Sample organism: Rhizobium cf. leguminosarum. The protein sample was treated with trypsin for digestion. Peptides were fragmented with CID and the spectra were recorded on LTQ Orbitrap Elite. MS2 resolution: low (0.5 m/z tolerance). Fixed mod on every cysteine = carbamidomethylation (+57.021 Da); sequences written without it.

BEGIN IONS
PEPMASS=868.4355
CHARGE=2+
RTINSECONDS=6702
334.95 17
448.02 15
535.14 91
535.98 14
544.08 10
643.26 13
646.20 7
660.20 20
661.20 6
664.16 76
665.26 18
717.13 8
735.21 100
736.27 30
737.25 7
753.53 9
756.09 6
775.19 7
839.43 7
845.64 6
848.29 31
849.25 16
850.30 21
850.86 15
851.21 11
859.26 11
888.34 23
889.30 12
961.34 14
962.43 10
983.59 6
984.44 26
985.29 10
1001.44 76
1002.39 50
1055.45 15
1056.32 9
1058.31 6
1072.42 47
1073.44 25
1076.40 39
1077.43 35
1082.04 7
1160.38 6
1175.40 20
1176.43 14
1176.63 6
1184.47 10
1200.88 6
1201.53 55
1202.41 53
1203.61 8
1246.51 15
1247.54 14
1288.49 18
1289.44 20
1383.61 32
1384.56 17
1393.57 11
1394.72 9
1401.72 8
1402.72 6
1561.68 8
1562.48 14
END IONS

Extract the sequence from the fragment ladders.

Converting the precursor at m/z 868.4355 (2+) to neutral mass gives 1734.856 Da.

For the y series, read from the C-terminus and start from water plus a proton (19.018):
y2 334.95: +315.93 = possibly C(+57.02) + R (order not shown)
y3 448.02: +113.07 = L/I
y4 535.14: +87.12 = S
y5 664.16: +129.02 = E
y6 735.21: +71.05 = A
y7 848.29: +113.08 = L/I
y8 961.34: +113.05 = L/I
y9 1076.40: +115.06 = D
y10 1175.40: +99.00 = V
y11 1246.51: +71.11 = A
y12 1393.57: +147.06 = F
Interval from the last y ion to the full peptide (MH+): 342.29 = possibly R + W (order not shown)

b series, read from the N-terminus, beginning at a proton (1.007):
b? 660.20: +659.19 = a stretch that the mass alone does not identify
b? 775.19: +114.99 = D
b? 888.34: +113.15 = L/I
b? 1001.44: +113.10 = L/I
b? 1072.42: +70.98 = A
b? 1201.53: +129.11 = E
b? 1288.49: +86.96 = S
b? 1401.72: +113.23 = L/I
b? 1561.68: +159.96 = C(+57.02)
Interval from the last b ion to the full peptide (MH+ less H2O): 156.17 = R

Reading, N- to C-terminus: [gap 342.29]FAVDLLAESLCR (unresolved stretches are given as masses). Each L may be isoleucine.

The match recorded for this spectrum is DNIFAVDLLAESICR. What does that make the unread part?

- DNI: calculated 342.154, observed 342.29
Whole peptide: calculated 1734.861 Da, measured 1734.856.

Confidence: high
Explained peaks: y6 (735.21), y4 (535.14), b9 (1001.44), y5 (664.16), b11 (1201.53), b9 isotope (1002.39), b10 (1072.42), y9 (1076.40), b13-18 (1383.61), y7 (848.29), y6 isotope (736.27), b9-17 (984.44), b10 isotope (1073.44), b8 (888.34), y10 (1175.40), b6 (660.20), b12 (1288.49), y5 isotope (665.26), y2 (334.95), y7 isotope (849.25), b10-17 (1055.45), y3 (448.02), y11 (1246.51), y4 isotope (535.98), y11 isotope (1247.54), y8 (961.34), y10 isotope (1176.43), b6-17 (643.26), b8 isotope (889.30), prec-18^2 (859.26), y12 (1393.57), y8 isotope (962.43), b5-17 (544.08), b9-17 isotope (985.29), b11-17 (1184.47), b10-17 isotope (1056.32), y12 isotope (1394.72), b14 (1561.68), y6-18 (717.13), b13 (1401.72), y5-18 (646.20), b7 (775.19), y9-18 (1058.31), b6 isotope (661.20), b13 isotope (1402.72)